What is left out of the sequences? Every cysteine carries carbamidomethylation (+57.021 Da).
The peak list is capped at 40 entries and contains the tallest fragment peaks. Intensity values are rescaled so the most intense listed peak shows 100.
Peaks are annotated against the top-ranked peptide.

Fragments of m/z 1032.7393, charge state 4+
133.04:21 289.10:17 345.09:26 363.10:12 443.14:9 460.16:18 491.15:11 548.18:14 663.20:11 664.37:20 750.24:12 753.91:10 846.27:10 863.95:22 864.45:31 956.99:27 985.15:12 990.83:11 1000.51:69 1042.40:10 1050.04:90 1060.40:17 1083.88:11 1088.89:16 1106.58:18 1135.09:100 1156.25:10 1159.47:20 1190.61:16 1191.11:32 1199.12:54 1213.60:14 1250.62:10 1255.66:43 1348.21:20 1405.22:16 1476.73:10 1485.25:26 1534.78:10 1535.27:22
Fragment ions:
664.37	y6
753.91	y13^2+
863.95	y15^2+
956.99	y16^2+
1000.51	y17^2+
1050.04	y18^2+
1106.58	y19^2+
1135.09	y20^2+
1199.12	y21^2+
1255.66	y22^2+
1348.21	y24^2+
1405.22	y25^2+
1485.25	y26^2+
1534.78	y27^2+
1088.89	y29^3+
363.10	b3
491.15	b4
548.18	b5
663.20	b6
750.24	b7
1060.40	b11
1159.47	b12
1190.61	y21-NH3^2+
1476.73	y26-NH3^2+
345.09	b3-H2O
846.27	b9-H2O
1042.40	b11-H2O
289.10	CQ internal
460.16	CNGQ internal
133.04	Imm-C(cam)
864.45	y15^2+ isotope
1191.11	y21-NH3^2+ isotope
1535.27	y27^2+ isotope
Putative IDs:
1. DSCQGDSGGPVVCNGQLQGIVSWGYGCAQK(+28.03)NK(+28.03)PGVYTK (medium)
Measured neutral mass: 4126.928 Da

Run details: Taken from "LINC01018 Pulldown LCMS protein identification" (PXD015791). Species: Homo sapiens. Conditions of this sample: strain: humanized TK-NOG mouse; material: liver tissue lysate; treatment: LINC01018 RNA pull-down; extract: biotin-RNA pull-down eluate. The proteins had been digested by trypsin. Instrument: Orbitrap Fusion Lumos; fragmentation: HCD.